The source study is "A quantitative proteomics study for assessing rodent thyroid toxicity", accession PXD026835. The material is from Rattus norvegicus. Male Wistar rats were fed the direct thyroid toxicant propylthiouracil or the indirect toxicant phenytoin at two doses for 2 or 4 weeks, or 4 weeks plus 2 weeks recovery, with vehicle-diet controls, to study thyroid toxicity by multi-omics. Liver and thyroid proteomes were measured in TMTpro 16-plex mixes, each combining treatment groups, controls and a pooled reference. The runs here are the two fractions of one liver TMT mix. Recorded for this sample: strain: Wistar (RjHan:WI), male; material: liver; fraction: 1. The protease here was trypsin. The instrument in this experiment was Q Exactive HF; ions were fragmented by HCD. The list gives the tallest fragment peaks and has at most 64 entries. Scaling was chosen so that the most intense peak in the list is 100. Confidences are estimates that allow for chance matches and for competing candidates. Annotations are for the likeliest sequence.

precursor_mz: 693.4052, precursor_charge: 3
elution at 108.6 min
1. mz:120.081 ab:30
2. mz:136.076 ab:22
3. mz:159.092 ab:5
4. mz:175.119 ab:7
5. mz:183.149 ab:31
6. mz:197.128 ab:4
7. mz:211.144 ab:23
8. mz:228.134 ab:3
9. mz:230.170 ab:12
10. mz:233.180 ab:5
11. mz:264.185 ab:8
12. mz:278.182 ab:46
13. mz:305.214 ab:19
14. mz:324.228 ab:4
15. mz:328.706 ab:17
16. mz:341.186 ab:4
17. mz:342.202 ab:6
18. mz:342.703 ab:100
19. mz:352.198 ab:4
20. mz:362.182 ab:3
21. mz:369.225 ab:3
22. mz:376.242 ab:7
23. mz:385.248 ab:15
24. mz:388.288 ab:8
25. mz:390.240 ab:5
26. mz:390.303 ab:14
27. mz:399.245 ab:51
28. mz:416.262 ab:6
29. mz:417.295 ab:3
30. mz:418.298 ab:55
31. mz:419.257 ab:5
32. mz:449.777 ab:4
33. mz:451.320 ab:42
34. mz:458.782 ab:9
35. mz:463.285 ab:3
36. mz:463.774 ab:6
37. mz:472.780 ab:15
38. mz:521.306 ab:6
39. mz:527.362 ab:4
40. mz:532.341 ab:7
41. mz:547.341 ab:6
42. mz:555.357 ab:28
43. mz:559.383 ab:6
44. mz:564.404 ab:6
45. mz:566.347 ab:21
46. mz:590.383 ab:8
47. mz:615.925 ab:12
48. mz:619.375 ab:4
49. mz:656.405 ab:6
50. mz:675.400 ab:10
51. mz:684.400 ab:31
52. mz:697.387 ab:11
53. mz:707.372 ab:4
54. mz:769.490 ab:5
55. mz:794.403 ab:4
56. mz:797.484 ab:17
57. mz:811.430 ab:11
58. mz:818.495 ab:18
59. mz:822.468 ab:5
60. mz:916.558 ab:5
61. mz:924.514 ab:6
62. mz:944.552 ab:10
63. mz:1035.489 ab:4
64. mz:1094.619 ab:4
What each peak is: immonium F at 120.08 | int(PL-CO) at 183.15 | int(PL) at 211.14 | int(LN) at 228.13 | b2^2 at 278.18 | cleaved tag at 305.21 | int(PLL) at 324.23 | b3^2 at 342.70 | b4-H2O^2 at 390.24 | a1 at 390.30 | b4^2 at 399.25 | b1 at 418.30 | y1 at 451.32 | b5-H2O^2 at 463.77 | b5^2 at 472.78 | b6^2 at 521.31 | a2 at 527.36 | b2 at 555.36 | y2 at 566.35 | a3 at 656.41 | b3 at 684.40 | y3 at 697.39 | a4 at 769.49 | y4-NH3 at 794.40 | b4 at 797.48 | y4 at 811.43 | a5 at 916.56 | y5 at 924.51 | b5 at 944.55
Proposed peptide: [TMTpro]-IHELFPLLNMDK[TMTpro]
Assignment confidence: 0.99
Lower-ranked matches: -
Theoretical neutral mass: 2077.1891 Da
Error: +2.2 ppm
Backbone bonds with an ion: 11 of 11
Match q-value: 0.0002
Protein match: Dimethylglycine dehydrogenase, mitochondrial (Dmgdh, Q63342)
Location: 162-173
Observed mass: 2077.194 Da
Order not fixed by the main ion series: none